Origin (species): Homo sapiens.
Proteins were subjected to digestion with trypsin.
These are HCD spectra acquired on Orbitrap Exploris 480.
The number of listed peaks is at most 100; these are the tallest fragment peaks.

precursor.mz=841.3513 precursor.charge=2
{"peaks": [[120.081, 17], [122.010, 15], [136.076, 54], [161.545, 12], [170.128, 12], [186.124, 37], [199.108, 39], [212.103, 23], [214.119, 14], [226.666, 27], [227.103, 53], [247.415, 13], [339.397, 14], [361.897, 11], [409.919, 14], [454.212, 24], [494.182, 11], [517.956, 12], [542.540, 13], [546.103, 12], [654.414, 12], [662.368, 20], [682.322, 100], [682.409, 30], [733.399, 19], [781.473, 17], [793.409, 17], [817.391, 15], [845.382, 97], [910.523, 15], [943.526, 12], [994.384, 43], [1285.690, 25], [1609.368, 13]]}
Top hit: (tmtpro)-C(mmts)VEYC(mmts)PEVNVM, probability 50%
Explained peaks:
136.076	imm. Y
454.212	b_1
682.322	b_3
817.391	a_4
845.382	b_4
994.384	b_5